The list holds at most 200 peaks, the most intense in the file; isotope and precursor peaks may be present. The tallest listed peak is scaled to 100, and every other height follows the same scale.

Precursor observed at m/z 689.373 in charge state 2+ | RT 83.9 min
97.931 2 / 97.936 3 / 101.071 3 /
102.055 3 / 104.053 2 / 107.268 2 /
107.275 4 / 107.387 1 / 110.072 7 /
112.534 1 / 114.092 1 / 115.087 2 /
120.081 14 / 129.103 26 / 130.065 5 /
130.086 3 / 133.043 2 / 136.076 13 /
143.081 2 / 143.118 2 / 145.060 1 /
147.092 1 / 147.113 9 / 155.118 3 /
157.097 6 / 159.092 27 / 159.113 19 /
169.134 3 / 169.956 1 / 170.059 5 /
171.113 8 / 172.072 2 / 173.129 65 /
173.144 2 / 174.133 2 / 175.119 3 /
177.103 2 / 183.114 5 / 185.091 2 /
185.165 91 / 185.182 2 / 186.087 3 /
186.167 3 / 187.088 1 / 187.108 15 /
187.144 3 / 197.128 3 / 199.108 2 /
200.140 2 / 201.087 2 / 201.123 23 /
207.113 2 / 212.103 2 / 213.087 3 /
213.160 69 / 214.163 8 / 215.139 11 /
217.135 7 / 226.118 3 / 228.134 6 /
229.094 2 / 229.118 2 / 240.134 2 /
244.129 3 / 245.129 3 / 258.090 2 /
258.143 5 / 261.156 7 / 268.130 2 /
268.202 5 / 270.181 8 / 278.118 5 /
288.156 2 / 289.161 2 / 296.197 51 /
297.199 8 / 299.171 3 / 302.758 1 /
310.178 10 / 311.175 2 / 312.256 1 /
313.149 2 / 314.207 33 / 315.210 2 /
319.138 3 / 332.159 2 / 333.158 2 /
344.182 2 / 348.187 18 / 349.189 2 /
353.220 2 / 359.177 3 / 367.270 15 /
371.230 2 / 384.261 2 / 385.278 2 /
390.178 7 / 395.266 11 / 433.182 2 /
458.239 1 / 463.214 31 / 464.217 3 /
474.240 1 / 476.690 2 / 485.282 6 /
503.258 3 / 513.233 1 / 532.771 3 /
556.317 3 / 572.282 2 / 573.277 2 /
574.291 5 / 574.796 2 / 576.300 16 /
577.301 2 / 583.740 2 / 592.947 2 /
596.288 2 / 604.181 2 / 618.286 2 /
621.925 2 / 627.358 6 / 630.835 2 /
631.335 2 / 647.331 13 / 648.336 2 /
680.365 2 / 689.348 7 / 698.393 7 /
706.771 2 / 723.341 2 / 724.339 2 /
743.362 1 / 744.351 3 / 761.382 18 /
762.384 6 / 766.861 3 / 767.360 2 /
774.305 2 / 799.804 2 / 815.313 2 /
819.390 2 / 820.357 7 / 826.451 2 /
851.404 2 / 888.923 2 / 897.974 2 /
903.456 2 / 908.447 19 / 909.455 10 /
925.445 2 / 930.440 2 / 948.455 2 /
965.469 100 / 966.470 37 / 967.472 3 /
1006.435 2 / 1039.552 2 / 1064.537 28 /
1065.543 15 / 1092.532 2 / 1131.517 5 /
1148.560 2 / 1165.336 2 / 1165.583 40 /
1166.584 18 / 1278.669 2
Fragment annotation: 147.113: y1 +K; 261.156: y2 +N; 348.187: y3 +S; 463.214: y4 +D; 576.300: y5 +I; 647.331: y6 +A; 761.382: y7 +N; 908.447: y8 +F; 965.469: y9 +G; 1064.537: y10 +V; 532.771: y10++; 1165.583: y11 +T; 1278.669: y12 +L; 213.160: b2 +VL; 314.207: b3 +T; 129.103: y1-H2O; 130.086: y1-NH3; 244.129: y2-NH3; 743.362: y7-H2O; 744.351: y7-NH3; 1148.560: y11-NH3; 574.291: y11-H2O++; 630.835: y12-H2O++; 296.197: b3-H2O; 395.266: b4-H2O; 185.165: a2; 680.365: precursor-H2O++; 157.097: internal VG; 173.129: internal TV-CO; 183.114: internal TV-H2O; 186.087: internal NA; 187.144: internal LT-CO; 197.128: internal LT-H2O; 201.123: internal TV; 215.139: internal LT; 229.118: internal ID; 240.134: internal TVG-H2O; 258.143: internal TVG; 299.171: internal NAI; 319.138: internal GFN; 333.158: internal FNA; 371.230: internal LTVG; 390.178: internal GFNA; 120.081: imm. F; 174.133: internal TV-CO iso1; 186.167: a2 iso1; 214.163: b2 iso1; 297.199: b3-H2O iso1; 315.210: b3 iso1; 349.189: y3 iso1; 464.217: y4 iso1; 574.796: y11-H2O++ iso1; 577.301: y5 iso1; 631.335: y12-H2O++ iso1; 648.336: y6 iso1; 762.384: y7 iso1; 909.455: y8 iso1; 966.470: y9 iso1; 967.472: y9 iso2; 1065.543: y10 iso1; 1166.584: y11 iso1
Proposed sequence: VLTVGFNAIDSNK
How sure: firm
Modified residues: none; Formula: C61H100N16O20; Calculated monoisotopic mass: 1376.7300 Da; Share of listed intensity explained: 71%; Cleavages seen: 12 of 12; Measured neutral mass: 1376.731 Da; Residues the ladder does not order: none

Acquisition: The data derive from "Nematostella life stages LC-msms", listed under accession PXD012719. The sample comes from Nematostella vectensis. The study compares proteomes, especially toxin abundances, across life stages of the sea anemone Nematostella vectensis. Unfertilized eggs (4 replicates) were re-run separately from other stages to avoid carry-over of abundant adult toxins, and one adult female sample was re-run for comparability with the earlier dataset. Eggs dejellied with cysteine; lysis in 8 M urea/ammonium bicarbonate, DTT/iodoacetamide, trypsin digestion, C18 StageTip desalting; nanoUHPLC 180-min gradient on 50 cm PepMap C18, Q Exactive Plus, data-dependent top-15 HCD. Proteins were digested with trypsin. Fragmentation was carried out by HCD.